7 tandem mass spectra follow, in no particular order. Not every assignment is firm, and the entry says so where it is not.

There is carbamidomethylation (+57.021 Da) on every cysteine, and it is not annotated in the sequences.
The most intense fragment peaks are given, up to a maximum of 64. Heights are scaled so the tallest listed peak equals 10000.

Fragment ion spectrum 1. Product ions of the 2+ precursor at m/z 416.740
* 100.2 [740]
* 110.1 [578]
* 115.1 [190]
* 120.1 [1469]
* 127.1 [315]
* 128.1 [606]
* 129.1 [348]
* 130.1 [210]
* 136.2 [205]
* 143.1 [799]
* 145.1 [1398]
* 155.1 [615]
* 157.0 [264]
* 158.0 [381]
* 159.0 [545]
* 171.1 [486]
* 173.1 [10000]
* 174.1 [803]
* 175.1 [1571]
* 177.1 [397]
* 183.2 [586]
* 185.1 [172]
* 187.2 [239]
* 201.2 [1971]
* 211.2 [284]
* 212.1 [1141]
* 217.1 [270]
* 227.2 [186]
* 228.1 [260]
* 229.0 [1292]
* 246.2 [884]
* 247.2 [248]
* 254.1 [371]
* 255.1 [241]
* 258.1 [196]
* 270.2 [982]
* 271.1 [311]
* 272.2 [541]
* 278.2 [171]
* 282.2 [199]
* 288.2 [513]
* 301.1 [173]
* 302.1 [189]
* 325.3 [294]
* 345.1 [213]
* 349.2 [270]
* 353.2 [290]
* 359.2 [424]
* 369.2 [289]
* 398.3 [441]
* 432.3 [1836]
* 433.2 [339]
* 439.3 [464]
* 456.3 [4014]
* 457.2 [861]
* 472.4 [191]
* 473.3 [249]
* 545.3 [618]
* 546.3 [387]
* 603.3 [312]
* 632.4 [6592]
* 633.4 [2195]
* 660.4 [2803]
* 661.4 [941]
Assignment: SLLCALR
Confidence: 0.85
Competing matches: anything else 0.15
Organism: Homo sapiens
Peak annotations: 173.1 = a2; 175.1 = y1; 183.2 = b2-H2O; 201.2 = b2; 270.2 = y2-H2O; 288.2 = y2; 359.2 = y3; 456.3 = b4-H2O; 457.2 = b4-H2O iso1; 545.3 = b5; 632.4 = y5; 633.4 = y5 iso1

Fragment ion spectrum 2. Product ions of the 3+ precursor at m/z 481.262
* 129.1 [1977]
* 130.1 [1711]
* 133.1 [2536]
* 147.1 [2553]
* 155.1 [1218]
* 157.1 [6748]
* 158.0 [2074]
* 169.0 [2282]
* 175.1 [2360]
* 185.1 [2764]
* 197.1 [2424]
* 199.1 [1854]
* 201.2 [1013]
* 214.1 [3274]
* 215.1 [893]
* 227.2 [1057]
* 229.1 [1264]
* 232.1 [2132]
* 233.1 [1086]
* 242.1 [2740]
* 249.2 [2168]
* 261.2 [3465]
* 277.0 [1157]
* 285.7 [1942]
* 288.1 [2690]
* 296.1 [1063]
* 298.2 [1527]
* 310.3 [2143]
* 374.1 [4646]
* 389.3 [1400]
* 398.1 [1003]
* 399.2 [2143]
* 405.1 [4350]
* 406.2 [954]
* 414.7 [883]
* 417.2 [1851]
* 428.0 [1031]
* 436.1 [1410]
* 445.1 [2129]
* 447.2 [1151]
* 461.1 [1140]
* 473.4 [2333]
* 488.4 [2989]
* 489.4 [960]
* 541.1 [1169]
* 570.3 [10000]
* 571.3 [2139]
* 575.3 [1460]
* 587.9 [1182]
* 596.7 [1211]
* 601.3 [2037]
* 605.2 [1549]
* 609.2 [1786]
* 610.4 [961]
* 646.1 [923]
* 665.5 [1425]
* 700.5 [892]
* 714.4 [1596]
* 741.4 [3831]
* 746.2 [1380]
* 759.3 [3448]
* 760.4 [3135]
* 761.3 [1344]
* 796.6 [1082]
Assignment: GPGSM(ox)EALIPVINK
Confidence: 0.99
Competing matches: none in contention
Peak annotations: 129.1 = y1-H2O; 147.1 = y1; 155.1 = b2; 261.2 = y2; 374.1 = y3; 473.4 = y4; 570.3 = y5; 571.3 = y5 iso1; 575.3 = b6; 665.5 = y6-H2O; 741.4 = b8-H2O; 759.3 = b8; 796.6 = y7

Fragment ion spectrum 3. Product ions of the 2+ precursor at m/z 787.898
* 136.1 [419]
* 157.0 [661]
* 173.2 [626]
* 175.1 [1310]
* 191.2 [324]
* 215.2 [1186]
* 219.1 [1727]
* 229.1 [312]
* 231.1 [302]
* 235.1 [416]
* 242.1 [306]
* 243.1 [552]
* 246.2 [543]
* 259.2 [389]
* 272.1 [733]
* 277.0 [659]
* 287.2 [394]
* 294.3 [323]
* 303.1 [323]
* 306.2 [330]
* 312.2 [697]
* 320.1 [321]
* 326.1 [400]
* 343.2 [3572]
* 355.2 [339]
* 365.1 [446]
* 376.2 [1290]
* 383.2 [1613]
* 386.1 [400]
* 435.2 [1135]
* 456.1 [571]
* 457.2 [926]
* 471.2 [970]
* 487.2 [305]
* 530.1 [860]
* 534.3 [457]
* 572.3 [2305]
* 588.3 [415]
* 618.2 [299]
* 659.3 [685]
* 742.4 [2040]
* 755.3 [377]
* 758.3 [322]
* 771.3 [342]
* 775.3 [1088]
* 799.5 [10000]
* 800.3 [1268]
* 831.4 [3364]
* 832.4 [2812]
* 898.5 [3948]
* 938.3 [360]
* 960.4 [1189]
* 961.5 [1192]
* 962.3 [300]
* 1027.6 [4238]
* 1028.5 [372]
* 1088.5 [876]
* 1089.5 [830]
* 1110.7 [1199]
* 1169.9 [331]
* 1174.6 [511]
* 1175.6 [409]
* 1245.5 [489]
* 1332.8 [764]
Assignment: unknown

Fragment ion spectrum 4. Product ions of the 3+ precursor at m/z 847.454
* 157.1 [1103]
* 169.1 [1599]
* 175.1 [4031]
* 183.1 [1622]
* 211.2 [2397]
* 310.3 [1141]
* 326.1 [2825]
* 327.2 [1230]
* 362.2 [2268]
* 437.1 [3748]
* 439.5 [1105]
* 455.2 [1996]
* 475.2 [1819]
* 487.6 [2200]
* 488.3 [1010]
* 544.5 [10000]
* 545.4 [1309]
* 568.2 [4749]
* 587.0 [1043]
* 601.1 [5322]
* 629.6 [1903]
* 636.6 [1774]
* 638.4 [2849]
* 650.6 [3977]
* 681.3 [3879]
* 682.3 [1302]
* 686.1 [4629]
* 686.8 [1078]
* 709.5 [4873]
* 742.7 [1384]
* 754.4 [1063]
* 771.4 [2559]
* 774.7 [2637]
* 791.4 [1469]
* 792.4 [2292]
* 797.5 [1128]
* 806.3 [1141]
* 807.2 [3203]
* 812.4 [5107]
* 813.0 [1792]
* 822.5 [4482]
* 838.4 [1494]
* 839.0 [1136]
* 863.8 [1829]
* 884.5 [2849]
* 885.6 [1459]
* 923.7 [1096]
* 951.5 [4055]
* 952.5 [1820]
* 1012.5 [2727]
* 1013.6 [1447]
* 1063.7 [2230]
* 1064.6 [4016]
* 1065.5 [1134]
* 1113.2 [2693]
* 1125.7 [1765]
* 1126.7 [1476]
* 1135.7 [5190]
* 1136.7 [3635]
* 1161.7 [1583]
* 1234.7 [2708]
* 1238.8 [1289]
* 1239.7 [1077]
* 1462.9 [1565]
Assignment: unidentified

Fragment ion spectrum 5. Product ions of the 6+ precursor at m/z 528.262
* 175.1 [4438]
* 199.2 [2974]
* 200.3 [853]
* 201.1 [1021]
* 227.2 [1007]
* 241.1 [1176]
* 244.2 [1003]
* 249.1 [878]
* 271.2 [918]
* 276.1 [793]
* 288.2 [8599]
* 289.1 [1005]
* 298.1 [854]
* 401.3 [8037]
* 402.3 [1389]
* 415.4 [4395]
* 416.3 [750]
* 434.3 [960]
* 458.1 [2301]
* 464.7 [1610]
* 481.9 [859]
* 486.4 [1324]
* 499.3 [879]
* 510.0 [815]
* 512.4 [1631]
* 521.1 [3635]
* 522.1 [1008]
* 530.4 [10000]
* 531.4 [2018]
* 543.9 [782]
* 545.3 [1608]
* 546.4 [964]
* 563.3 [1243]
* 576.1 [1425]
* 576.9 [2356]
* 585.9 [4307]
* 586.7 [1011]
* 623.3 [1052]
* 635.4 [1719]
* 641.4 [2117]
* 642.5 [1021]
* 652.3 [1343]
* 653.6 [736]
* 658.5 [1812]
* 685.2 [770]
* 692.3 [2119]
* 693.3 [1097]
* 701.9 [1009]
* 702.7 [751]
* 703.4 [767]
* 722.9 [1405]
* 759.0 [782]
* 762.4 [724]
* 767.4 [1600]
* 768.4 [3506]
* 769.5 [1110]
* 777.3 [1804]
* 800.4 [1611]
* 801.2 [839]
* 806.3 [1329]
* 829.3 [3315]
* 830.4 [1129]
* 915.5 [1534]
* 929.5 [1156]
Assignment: none found

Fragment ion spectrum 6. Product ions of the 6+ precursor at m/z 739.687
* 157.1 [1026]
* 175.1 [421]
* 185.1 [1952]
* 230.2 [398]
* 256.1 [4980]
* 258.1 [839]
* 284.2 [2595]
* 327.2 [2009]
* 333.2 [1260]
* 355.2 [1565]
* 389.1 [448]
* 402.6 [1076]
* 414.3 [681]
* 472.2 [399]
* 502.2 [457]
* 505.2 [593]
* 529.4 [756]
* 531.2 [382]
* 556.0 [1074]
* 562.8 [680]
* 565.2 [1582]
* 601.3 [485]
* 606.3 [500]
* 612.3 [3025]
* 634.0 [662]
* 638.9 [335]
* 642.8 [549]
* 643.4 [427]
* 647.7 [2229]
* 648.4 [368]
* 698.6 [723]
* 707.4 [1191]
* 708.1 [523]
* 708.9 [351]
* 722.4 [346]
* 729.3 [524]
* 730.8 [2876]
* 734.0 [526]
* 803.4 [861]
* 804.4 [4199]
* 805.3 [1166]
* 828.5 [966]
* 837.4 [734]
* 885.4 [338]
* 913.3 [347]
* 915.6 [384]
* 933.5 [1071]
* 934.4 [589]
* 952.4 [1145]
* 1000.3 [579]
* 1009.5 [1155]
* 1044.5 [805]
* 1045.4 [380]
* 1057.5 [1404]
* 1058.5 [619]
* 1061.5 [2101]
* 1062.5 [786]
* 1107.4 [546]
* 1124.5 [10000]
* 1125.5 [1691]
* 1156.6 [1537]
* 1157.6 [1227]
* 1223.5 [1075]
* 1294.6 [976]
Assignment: no peptide assigned

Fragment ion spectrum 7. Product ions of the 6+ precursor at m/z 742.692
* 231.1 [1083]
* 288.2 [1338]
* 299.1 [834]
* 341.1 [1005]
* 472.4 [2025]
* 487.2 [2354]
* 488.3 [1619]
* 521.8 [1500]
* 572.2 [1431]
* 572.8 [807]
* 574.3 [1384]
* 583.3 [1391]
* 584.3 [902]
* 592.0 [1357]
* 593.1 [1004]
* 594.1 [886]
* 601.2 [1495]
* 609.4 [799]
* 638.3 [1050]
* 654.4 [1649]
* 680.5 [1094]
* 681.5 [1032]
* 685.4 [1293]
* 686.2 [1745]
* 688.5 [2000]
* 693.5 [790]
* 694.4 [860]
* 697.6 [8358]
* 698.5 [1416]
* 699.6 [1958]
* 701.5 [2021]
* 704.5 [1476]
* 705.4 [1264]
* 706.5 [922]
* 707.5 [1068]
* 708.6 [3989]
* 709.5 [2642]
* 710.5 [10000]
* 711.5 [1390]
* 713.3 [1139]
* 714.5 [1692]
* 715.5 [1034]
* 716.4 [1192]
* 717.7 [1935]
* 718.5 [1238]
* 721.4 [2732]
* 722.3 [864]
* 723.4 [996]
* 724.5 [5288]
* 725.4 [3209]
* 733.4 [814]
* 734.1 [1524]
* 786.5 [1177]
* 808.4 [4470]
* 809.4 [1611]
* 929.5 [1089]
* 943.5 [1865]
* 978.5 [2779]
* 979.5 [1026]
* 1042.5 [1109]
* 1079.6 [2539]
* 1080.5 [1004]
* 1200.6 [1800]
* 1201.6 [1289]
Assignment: unknown

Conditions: This sample is of Homo sapiens origin. The instrument in this experiment was Orbitrap Fusion. Fragments were measured at unit resolution, so match them within 0.5 m/z.